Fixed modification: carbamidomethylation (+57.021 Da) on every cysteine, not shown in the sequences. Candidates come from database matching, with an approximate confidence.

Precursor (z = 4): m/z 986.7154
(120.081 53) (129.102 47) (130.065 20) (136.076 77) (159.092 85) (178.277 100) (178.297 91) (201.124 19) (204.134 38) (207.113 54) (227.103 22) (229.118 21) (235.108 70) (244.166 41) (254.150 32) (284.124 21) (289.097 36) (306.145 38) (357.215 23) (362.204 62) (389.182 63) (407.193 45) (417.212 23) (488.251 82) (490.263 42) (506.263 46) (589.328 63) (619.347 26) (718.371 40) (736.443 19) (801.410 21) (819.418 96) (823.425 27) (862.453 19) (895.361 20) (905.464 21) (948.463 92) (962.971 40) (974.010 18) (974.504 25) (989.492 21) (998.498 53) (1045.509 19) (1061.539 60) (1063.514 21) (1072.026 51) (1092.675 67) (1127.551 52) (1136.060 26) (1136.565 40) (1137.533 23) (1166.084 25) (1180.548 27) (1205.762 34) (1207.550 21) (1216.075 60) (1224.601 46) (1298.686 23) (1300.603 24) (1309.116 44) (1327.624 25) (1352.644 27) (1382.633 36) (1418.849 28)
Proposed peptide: AYATVIDGPEYFWCQFADSEKLQYLETEVQSAGK
Match probability: 99%
Calculated mass: 3942.8298 Da | From protein: Tudor domain-containing protein 6 (Tdrd6, P61407) | Residues: 1526-1559 | Neutral mass: 3942.832 Da | Order taken from the database: A1-Y2, D7-Y11, S19-L22, S31-A32, G33-K34
Explained peaks: y_2 = 204.134, y_4 = 362.204, y_5 = 490.263, y_6 = 589.328, y_7 = 718.371, y_8 = 819.418, y_9 = 948.463, y_10 = 1061.539, y_11 = 1224.601, y_12 = 1352.644, y_16 2+ = 905.464, y_17 2+ = 962.971, y_18 2+ = 998.498, y_19 2+ = 1072.026, y_20 2+ = 1136.060, y_21 2+ = 1216.075, y_22 2+ = 1309.116, y_23 2+ = 1382.633, b_2 = 235.108, b_3 = 306.145, b_4 = 407.193, b_5 = 506.263, b_6 = 619.347, b_11 = 1180.548, b_12 = 1327.624, y_1-H2O = 129.102, y_8-H2O = 801.410, y_18-H2O 2+ = 989.492, y_19-NH3 2+ = 1063.514, y_20-NH3 2+ = 1127.551, y_21-NH3 2+ = 1207.550, y_22-NH3 2+ = 1300.603, b_4-H2O = 389.182, b_5-H2O = 488.251, a_2 = 207.113, int TV = 201.124, int PE = 227.103, int ID = 229.118, int GPE = 284.124, int CQ = 289.097, Imm-F = 120.081, Imm-Y = 136.076, Imm-W = 159.092, y_20 2+ 13C = 1136.565

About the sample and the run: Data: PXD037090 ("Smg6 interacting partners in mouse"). The origin of the sample is Mus musculus. Conditions of this sample: material: chromatoid body from testis; genotype: control (Smg6 floxed, Ngn3-Cre negative); extract: DDX4 immunoprecipitation (chromatoid body isolation). Cleavage enzyme: trypsin. Instrument: LTQ Orbitrap Elite (fragmentation by HCD).